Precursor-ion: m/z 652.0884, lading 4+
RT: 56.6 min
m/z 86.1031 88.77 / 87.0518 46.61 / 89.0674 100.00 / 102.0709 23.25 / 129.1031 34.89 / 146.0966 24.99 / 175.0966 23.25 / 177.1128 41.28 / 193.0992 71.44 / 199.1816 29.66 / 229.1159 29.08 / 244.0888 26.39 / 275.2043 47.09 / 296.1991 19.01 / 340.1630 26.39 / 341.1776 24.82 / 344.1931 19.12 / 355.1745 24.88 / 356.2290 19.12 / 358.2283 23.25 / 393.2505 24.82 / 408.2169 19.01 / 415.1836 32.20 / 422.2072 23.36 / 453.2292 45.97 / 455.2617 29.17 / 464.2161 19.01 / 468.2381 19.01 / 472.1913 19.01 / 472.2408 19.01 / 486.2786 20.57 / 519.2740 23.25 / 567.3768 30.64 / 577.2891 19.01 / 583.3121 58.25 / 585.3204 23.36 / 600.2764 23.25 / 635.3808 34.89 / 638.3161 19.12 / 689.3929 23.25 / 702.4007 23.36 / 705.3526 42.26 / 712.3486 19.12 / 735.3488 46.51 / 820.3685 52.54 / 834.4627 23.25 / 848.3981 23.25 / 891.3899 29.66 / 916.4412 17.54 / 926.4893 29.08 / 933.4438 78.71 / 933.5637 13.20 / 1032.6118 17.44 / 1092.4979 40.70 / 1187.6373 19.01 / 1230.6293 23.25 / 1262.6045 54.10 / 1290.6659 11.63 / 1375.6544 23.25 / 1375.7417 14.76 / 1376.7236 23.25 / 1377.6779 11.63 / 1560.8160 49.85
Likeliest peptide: (cam)-YKDLQDIIAILGLDELSEEDKK (very weak)
Observed mass: 2604.324 Da
Peak annotations: y1-H2O = 129.1031, b2++ = 175.0966, a1 = 193.0992, y2 = 275.2043, b3 = 464.2161, y4 = 519.2740, b4 = 577.2891, b5 = 705.3526, y6 = 735.3488, b6 = 820.3685, b7-NH3 = 916.4412, y9 = 1092.4979, y11 = 1262.6045

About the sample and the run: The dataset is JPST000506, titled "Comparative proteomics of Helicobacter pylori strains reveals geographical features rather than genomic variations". Conditions of this sample: organism: Helicobacter pylori. Digestion protease: trypsin.